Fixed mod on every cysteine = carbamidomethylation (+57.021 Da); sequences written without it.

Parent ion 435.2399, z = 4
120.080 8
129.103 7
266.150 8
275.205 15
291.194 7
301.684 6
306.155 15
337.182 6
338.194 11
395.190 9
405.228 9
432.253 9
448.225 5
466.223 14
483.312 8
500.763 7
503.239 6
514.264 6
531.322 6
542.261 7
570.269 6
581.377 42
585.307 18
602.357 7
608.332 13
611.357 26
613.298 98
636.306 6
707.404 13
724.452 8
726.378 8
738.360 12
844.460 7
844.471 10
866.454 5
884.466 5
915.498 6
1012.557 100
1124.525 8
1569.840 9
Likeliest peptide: APPAEFIPAHVAFDKK
Conf.: 99%
Not ruled out: -
PTMs: none; Share of listed intensity explained: 63%; Cleavages seen: 11 of 15; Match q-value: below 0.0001; Measured neutral mass: 1736.930 Da; Order taken from the database: A1-P2, A12-D14
What each peak is: 120.080 [immonium F] | 129.103 [y1-H2O] | 266.150 [b3] | 275.205 [y2] | 306.155 [internal PAH] | 337.182 [b4] | 338.194 [y9+++] | 395.190 [internal PPAE] | 448.225 [b5-H2O] | 466.223 [b5] | 542.261 [internal PPAEF] | 608.332 [y5] | 613.298 [b6] | 707.404 [y6] | 726.378 [b7] | 844.471 [y7] | 915.498 [y8] | 1012.557 [y9] | 1569.840 [y14]

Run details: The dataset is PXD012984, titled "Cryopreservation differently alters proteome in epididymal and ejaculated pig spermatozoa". In terms of species, the sample is from Sus scrofa domesticus. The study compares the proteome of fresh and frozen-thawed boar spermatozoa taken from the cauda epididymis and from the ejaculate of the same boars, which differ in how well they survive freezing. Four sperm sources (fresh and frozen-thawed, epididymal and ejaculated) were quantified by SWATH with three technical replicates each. The peptides come from proteins digested with trypsin. Mass spectrometer used: TripleTOF 5600.